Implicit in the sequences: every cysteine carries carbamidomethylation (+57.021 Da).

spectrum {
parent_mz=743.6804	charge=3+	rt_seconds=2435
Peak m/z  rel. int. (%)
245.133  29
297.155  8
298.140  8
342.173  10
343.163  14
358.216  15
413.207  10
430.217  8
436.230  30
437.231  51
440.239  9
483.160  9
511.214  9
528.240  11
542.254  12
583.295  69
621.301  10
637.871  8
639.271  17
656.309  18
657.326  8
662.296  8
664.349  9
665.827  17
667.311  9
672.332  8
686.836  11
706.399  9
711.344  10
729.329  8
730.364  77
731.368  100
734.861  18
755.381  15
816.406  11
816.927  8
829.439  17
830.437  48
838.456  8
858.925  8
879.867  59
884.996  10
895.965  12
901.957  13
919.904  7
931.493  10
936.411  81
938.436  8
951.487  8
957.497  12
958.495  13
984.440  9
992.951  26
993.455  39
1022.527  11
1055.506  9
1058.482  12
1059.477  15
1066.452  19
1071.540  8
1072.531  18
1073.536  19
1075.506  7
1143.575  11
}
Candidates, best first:
#1 IMILGDMFELGNESHEEHK (confidence 90%)
Modifications: none
Theoretical neutral mass: 2228.0242 Da
Mass error: -2.2 ppm
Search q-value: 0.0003
Fragment annotation: 245.133: b2+ | 358.216: b3+ | 413.207: y3+ | 542.254: y4+ | 879.867: y15++ | 936.411: y16++ | 984.440: y17-NH3++ | 992.951: y17++ | 993.455: y17++ iso1 | 1058.482: y18++ | 1066.452: y9+
Likely also present: GVADANQVFFGFGR, charge 2, m/z 742.87; its peaks: 343.163: b4+ | 436.230: y4+ | 528.240: b6+ | 583.295: y5+ | 730.364: y6+

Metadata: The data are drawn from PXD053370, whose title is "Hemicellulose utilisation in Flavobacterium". The sample was taken from Flavobacterium sp. F52. Sample details: strain: DSM2064 (UW101); material: whole cells; medium: minimal A medium with xyloglucan. Protease: trypsin. Spectra from Orbitrap Fusion.